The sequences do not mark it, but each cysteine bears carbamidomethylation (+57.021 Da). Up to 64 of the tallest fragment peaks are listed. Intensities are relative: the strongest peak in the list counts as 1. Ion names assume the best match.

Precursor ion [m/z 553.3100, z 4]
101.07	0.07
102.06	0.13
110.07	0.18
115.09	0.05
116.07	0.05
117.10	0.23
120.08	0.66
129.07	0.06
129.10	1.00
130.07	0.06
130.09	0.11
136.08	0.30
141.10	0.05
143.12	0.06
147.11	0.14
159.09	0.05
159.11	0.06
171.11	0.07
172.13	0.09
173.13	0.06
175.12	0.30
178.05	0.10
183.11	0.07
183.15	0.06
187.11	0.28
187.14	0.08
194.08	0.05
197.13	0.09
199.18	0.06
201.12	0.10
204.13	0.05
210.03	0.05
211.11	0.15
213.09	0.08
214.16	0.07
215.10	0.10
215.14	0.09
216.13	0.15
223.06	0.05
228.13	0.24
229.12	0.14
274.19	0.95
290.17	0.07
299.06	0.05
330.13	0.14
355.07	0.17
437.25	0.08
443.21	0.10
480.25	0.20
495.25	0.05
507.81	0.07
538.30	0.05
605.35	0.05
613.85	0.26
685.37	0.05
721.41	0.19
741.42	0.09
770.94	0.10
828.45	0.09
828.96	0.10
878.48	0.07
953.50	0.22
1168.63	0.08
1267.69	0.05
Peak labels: 101.07: immonium Q | 175.12: y1 | 211.11: b2-17 | 228.13: b2 | 274.19: y2 | 330.13: internal DVD | 443.21: internal IDVD | 507.81: y9^2 | 613.85: y11^2 | 721.41: y13^2 | 770.94: y14^2 | 828.45: y15^2 | 828.96: y15^2+i
Top hit: VQIDVDVSKPDLTAALRDVR 90%
Modifications: none
Share of listed intensity explained: 30%
From protein: Vimentin (VIM, P08670)
Residues: 254-273
Precursor neutral mass: 2209.211 Da
Order taken from the database: V1-Q2, I3-V5, S8-K9, P10-D11, L12-D18

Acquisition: Taxon: Homo sapiens. Sample conditions: material: peripheral blood mononuclear cells; treatment: inflammatory stimulation plus dexamethasone; extract: nuclear proteins; method: Q Exactive LC-MS/MS. Fragmentation = HCD.